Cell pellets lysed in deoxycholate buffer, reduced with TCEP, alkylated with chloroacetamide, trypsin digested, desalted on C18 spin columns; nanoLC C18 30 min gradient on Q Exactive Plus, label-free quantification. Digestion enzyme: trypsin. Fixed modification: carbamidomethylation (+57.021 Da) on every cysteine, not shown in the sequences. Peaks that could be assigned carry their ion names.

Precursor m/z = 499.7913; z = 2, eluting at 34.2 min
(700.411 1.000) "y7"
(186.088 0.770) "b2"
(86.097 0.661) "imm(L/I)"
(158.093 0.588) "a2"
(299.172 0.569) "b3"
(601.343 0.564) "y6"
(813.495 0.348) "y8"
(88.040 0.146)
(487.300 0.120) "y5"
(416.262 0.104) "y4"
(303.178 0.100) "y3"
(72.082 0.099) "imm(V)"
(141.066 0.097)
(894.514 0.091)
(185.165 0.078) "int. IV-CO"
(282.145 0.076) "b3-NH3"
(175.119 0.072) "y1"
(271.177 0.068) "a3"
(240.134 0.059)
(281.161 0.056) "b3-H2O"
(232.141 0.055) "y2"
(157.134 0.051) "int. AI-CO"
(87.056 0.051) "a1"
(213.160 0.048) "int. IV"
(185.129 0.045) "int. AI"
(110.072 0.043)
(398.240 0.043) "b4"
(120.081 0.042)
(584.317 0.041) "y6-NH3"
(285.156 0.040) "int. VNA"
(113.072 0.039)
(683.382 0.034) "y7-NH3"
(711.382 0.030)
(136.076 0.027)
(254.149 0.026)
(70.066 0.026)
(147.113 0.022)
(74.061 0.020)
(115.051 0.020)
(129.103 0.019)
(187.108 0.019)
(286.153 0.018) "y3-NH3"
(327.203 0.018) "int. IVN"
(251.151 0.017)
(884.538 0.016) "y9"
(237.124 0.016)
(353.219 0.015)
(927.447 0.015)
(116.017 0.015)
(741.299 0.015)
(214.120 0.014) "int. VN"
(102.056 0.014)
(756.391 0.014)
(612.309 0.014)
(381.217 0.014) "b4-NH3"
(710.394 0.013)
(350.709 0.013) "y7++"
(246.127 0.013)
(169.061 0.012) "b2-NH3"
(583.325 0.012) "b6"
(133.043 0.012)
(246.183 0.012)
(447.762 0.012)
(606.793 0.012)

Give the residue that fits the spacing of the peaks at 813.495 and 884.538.
Peak-to-peak difference 71.043; matches alanine (A), residue mass 71.037.

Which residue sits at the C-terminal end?
Arginine, written R.

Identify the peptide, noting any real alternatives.
NAIVNALAGR 99%

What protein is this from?
Maltodextrin-binding protein (malE, A0A6L9JMS6), residues 374 to 383.

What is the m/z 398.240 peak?
At m/z 398.240 the ion is b4, which denotes the first 4 residues (NAIV), charge 1+.